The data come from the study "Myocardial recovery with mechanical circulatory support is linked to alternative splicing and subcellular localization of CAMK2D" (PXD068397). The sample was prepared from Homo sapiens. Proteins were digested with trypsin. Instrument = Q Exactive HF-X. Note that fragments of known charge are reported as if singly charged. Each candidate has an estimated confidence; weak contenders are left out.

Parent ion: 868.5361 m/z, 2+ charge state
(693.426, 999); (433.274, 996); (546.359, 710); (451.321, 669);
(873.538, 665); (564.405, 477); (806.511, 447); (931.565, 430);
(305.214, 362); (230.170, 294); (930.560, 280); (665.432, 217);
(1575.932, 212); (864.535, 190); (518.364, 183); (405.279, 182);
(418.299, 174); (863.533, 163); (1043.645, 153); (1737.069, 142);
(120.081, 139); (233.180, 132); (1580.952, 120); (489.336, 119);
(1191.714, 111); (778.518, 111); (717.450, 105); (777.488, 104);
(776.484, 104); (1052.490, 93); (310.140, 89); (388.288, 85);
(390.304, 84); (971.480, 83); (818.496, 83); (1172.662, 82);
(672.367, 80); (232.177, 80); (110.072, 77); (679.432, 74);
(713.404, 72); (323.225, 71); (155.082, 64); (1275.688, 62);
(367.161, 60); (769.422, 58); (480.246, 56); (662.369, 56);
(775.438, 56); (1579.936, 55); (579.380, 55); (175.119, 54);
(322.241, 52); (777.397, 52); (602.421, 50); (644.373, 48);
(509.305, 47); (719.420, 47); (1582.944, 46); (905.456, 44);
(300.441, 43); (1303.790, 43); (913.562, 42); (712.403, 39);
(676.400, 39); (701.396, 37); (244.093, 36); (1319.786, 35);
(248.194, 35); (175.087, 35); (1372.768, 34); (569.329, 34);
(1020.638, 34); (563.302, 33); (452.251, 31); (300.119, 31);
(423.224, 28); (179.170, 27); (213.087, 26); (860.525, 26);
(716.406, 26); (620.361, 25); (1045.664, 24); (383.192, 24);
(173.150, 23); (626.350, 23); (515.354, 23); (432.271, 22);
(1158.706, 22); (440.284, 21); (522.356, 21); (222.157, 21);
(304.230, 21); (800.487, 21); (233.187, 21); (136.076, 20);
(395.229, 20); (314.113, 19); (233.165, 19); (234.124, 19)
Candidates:
1. (+304.21)-QIFIGPPDIK(+304.21)	0.99
PTMs: a TMTpro tag on the N-terminus and a TMTpro tag on K10
Matched intensity: 62%
Species: Homo sapiens
Marked peaks:
immonium F 120.08
internal-GP 155.08
internal-PD 213.09
intact tag 305.21
internal-PPD 310.14
internal-GPPD 367.16
a1+ 405.28
internal-PPDI 423.22
b1+ 433.27
y1+ 451.32
a2+ 518.36
b2+ 546.36
y2+ 564.41
a3+ 665.43
b3-NH3+ 676.40
y3+ 679.43
b3+ 693.43
y4+ 776.48
y4+ M+1 777.49
a4+ 778.52
b4+ 806.51
b5+ 863.53
y5+ 873.54
y6+ 930.56
y7+ 1043.65
b8+ 1172.66
y9+ 1303.79